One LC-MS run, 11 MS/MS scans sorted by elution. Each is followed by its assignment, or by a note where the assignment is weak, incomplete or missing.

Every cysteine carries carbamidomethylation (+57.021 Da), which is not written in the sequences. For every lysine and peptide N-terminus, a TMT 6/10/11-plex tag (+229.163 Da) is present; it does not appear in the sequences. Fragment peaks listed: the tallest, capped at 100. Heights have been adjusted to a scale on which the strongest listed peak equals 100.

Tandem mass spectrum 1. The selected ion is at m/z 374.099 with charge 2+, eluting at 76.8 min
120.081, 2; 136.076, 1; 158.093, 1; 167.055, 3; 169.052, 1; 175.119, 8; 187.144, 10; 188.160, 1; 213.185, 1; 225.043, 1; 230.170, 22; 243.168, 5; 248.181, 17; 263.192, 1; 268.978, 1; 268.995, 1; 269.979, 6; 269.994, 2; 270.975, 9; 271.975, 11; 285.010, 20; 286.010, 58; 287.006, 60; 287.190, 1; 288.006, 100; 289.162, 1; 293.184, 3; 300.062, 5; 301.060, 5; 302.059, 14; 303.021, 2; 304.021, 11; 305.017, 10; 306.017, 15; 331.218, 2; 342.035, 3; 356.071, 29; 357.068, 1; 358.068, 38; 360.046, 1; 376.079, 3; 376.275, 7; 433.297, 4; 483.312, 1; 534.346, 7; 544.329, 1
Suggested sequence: not identified

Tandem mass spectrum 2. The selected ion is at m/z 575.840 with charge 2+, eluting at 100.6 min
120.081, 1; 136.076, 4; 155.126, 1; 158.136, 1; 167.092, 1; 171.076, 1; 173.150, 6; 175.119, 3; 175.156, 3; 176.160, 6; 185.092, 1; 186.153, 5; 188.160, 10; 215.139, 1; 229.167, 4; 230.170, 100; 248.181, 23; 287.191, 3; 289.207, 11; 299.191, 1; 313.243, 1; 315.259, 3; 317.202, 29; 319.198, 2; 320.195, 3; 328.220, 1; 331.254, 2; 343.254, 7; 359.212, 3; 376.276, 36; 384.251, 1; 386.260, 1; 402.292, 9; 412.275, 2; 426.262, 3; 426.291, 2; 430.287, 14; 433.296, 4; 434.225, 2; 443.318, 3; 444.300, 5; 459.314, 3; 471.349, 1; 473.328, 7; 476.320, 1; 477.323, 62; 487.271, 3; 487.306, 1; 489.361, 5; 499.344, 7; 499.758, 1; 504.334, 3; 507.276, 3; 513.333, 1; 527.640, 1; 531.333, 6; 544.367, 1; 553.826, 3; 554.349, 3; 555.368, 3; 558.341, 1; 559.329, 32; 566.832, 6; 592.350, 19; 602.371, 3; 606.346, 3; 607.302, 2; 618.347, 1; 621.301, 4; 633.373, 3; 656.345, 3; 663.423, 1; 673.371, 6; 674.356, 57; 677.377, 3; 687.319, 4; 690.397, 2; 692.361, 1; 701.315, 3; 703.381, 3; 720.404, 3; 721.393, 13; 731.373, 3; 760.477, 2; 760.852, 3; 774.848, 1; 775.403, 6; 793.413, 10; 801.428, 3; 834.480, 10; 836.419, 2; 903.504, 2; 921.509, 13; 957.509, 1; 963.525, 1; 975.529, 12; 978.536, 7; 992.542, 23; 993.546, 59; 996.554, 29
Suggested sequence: unknown

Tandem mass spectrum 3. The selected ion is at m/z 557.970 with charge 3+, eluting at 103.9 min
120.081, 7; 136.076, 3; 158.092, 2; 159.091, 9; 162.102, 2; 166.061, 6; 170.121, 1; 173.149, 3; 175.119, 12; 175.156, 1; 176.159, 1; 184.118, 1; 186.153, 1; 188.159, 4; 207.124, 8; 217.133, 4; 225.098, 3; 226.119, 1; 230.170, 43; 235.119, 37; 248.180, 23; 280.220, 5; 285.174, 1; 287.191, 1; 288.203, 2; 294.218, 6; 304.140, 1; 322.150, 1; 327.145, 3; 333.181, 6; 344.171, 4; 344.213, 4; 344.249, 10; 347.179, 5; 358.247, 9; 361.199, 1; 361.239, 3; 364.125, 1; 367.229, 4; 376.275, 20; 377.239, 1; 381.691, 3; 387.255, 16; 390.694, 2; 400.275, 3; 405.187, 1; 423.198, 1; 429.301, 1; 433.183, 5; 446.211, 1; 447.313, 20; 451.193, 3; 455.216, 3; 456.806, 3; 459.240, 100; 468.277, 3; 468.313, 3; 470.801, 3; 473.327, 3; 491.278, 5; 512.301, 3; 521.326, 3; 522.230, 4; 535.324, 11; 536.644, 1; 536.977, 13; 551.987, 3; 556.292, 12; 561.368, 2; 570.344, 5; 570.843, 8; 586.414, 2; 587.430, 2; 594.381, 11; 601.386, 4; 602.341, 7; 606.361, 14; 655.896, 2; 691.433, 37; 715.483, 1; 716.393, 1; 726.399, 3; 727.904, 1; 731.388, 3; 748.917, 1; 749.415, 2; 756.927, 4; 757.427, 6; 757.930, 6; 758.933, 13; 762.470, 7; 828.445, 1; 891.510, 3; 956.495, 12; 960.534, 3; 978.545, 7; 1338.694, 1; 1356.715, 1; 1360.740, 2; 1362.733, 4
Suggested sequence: no confident match

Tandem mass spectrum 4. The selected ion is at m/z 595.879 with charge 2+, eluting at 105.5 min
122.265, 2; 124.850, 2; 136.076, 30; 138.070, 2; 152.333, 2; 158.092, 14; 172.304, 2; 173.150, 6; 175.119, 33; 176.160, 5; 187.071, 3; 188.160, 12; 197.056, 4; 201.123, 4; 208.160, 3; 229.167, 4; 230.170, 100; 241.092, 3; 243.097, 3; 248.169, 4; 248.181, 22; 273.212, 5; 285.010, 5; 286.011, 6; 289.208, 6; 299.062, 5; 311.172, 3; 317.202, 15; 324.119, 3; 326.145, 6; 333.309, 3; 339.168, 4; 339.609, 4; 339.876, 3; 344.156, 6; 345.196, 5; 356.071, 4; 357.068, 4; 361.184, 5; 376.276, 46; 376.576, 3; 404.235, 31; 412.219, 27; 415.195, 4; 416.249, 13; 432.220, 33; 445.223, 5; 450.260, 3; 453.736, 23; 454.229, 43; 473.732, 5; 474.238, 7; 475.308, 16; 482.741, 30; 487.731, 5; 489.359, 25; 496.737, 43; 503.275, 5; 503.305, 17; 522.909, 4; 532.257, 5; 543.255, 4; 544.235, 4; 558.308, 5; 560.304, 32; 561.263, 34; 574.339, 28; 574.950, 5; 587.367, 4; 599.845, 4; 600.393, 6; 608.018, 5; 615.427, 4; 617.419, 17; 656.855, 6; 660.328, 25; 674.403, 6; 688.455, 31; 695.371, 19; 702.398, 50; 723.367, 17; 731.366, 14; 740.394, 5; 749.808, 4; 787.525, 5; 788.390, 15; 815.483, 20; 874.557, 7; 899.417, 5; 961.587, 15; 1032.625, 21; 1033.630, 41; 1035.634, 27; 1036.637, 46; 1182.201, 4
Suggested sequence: SSVAQIK
Confidence: 80%
Matched peaks:
intact tag: 230.17
a1: 289.21
b1: 317.20
y1: 376.28
b2: 404.24
a3: 475.31
y2: 489.36
b3: 503.31
b4: 574.34
parent-17^2: 587.37
y3-17: 600.39
y3: 617.42
a5: 674.40
y4: 688.46
b5: 702.40
y5: 787.53
b6: 815.48
y6: 874.56

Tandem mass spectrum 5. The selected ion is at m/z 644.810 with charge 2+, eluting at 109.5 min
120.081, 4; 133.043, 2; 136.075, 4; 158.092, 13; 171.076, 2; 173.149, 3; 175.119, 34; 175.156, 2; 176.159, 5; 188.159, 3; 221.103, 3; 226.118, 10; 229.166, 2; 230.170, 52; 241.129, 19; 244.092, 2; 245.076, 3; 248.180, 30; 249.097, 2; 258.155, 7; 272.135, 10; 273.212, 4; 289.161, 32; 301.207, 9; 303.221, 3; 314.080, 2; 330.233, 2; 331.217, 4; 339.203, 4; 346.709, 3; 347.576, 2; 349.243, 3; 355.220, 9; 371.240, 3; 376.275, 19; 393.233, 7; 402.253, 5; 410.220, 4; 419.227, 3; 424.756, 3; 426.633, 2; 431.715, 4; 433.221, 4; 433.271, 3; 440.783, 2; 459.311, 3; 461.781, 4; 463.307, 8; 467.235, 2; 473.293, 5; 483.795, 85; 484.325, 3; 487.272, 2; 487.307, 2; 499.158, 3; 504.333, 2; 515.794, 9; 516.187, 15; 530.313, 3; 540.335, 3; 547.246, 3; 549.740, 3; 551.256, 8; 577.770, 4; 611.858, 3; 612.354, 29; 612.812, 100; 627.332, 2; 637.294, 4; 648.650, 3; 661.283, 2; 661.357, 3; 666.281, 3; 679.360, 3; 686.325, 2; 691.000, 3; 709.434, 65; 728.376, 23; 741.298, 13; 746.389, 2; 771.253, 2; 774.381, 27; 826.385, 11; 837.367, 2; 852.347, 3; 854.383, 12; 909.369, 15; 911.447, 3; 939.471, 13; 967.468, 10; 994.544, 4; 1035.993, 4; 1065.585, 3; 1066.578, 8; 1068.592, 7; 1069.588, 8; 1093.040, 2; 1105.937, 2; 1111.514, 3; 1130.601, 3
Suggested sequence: no peptide assigned

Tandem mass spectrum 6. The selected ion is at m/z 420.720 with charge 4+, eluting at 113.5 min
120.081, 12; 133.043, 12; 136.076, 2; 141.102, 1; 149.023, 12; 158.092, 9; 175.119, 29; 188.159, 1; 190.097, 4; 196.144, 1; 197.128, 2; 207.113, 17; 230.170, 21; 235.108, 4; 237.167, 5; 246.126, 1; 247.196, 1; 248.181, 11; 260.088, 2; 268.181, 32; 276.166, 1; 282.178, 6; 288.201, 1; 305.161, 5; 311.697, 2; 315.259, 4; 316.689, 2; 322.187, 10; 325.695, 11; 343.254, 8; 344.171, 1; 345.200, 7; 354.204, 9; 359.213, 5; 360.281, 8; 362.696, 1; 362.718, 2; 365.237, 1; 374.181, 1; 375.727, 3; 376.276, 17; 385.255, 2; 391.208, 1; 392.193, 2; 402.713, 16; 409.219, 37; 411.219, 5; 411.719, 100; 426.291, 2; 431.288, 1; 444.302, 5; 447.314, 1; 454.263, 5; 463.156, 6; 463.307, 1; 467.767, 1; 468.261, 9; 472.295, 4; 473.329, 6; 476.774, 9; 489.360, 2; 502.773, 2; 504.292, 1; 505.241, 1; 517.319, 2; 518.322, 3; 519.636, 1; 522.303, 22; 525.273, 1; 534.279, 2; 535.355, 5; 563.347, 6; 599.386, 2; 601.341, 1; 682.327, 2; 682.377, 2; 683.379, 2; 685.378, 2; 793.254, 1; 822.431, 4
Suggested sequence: no peptide assigned

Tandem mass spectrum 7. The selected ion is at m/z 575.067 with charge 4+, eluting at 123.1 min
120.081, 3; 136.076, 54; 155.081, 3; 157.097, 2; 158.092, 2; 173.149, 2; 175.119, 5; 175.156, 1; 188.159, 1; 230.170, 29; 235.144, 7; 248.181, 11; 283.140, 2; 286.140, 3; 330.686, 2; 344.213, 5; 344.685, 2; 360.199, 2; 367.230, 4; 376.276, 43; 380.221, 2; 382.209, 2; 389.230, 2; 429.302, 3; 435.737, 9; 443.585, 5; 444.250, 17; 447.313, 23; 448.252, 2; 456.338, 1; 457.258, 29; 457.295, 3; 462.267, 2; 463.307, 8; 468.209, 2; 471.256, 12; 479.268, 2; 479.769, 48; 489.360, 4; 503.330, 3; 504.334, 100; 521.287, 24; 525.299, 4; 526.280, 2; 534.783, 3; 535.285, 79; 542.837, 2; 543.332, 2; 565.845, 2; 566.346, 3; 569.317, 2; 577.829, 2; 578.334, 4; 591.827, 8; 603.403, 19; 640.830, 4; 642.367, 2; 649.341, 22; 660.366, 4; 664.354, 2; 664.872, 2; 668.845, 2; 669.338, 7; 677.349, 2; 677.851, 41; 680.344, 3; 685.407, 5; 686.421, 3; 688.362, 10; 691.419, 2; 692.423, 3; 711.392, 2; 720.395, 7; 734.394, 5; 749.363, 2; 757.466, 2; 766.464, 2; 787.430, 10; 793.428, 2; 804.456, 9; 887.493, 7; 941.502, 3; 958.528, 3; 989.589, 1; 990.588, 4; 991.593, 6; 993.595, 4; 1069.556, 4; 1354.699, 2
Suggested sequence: HTGYVM[Oxidation]AQIDGLYVGAK
Confidence: 85%
Theoretical neutral mass: 2296.2291 Da
Explained intensity: 40%
Protein: Phospholipase B-like 1 (PLBD1, Q6P4A8)
Taxon: Homo sapiens
Matched peaks:
imm(Y): 136.08
intact tag: 230.17
internal IDG: 286.14
b4^2: 344.69
b1: 367.23
y1: 376.28
y2-18: 429.30
y2: 447.31
y3: 504.33
b3: 525.30
y4: 603.40
a4: 660.37
b4: 688.36
y5: 766.46
b5: 787.43
b7-64: 941.50
b8-64: 1069.56
b11-64: 1354.70

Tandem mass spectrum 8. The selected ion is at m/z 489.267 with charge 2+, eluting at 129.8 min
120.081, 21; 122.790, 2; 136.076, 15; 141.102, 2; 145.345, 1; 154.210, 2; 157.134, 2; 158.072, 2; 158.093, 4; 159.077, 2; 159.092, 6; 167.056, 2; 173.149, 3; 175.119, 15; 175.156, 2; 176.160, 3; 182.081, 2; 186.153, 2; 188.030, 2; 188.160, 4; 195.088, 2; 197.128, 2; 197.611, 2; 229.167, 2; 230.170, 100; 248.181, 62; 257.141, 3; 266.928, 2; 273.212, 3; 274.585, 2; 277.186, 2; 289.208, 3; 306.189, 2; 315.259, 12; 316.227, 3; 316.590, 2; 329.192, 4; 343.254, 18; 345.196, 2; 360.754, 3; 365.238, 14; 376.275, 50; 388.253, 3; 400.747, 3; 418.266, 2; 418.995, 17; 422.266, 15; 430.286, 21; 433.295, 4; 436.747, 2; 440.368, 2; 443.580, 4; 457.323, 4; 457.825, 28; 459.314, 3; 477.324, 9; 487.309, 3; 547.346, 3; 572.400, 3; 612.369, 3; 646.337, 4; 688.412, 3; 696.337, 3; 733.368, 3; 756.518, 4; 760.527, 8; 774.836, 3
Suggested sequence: none found

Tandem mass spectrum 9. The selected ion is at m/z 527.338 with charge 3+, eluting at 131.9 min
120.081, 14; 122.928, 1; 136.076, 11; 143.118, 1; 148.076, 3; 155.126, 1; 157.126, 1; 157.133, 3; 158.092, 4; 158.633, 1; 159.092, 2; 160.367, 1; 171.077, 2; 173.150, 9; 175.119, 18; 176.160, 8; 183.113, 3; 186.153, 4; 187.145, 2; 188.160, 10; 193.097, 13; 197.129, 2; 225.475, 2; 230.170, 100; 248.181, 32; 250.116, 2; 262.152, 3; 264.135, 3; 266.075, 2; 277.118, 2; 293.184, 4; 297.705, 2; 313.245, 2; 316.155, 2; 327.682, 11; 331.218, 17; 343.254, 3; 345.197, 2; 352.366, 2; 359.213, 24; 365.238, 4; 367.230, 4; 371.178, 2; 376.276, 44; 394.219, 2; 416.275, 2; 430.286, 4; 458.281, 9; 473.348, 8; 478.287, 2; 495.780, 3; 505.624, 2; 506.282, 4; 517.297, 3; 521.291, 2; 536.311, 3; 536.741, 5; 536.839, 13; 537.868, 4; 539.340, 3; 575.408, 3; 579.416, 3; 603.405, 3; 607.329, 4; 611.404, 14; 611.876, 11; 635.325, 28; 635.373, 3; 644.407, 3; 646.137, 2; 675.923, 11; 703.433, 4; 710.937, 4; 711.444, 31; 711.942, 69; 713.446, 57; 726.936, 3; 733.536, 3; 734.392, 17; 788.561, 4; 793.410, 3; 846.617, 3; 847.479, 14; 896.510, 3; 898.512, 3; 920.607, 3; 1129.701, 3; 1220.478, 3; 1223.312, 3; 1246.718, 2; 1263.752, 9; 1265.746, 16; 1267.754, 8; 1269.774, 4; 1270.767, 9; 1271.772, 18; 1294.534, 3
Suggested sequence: EFEVLKK
Confidence: 95%
Theoretical neutral mass: 1578.9954 Da
Explained intensity: 36%
Protein: Serine/threonine-protein kinase TBK1 (TBK1, Q9UHD2)
Taxon: Homo sapiens
Matched peaks:
imm(F): 120.08
intact tag: 230.17
a1: 331.22
b1: 359.21
y1: 376.28
y4^2: 473.35
a2: 478.29
b2: 506.28
y5^2: 537.87
a3: 607.33
y6^2: 611.40
b3: 635.33
y2: 733.54
b4: 734.39
y3: 846.62
b5: 847.48

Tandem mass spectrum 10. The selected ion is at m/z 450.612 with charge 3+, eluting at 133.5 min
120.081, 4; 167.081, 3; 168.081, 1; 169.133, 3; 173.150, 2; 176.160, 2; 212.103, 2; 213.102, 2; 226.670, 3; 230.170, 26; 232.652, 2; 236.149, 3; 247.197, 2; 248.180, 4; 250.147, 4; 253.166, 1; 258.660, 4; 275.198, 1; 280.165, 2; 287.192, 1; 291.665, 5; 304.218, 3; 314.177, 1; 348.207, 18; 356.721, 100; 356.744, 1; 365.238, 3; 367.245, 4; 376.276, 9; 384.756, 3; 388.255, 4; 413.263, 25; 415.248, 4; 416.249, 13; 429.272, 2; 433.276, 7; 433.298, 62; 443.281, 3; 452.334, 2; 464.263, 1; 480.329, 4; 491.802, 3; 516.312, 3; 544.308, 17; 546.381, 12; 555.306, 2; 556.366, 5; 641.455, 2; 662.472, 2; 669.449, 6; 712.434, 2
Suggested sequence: unassigned

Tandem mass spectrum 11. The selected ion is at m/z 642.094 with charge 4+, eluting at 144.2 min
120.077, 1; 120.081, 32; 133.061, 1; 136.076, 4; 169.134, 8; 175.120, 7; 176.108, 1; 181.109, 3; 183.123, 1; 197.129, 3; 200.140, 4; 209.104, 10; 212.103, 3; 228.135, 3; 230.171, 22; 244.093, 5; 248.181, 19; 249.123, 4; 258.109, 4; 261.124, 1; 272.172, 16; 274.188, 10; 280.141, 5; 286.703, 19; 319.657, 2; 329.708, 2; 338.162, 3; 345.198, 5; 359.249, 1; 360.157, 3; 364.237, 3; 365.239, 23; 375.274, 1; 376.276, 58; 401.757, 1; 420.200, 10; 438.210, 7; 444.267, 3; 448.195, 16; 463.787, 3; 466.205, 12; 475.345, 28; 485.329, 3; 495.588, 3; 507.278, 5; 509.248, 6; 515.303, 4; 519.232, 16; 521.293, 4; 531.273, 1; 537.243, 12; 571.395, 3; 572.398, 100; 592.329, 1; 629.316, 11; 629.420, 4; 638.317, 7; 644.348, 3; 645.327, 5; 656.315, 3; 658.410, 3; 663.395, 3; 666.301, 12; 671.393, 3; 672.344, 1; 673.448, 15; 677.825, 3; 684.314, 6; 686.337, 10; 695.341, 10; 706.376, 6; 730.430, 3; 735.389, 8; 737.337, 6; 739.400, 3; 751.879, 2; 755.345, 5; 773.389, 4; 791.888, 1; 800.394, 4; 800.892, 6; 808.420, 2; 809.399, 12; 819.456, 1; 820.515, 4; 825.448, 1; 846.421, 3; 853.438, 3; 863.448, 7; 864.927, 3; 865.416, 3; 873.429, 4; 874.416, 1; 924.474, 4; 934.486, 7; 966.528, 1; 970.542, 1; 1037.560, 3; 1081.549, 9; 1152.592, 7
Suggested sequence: EGAAHAFAQYNLDQFTPVK
Confidence: 95%
Theoretical neutral mass: 2564.3429 Da
Explained intensity: 52%
Protein: F-actin-capping protein subunit alpha-2 (CAPZA2, P47755)
Taxon: Homo sapiens
Matched peaks:
imm(F): 120.08
imm(Y): 136.08
internal PV-28: 169.13
internal AH-28: 181.11
internal PV: 197.13
internal NL-28: 200.14
internal AH: 209.10
internal NL: 228.14
intact tag: 230.17
internal DQ: 244.09
internal FT: 249.12
internal AAH: 280.14
y3^2: 286.70
y1-17: 359.25
y1: 376.28
y5-18^2: 401.76
y2: 475.35
y3: 572.40
b10-18^2: 629.32
b10^2: 638.32
y4: 673.45
b11-18^2: 686.34
b11^2: 695.34
b12^2: 751.88
b13-18^2: 800.39
b13-17^2: 800.89
b13^2: 809.40
y5: 820.52
b14^2: 873.43

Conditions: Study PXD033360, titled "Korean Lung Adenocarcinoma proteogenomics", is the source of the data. The sample was prepared from Homo sapiens. Conditions of this sample: material: lung tissue; clinical group: never-smoker lung adenocarcinoma without EGFR or ALK alteration; extract: tryptic peptides, high-pH reversed-phase fraction, global proteome; fraction: 8. The proteins were cleaved with trypsin. Acquisition: HCD on Q Exactive.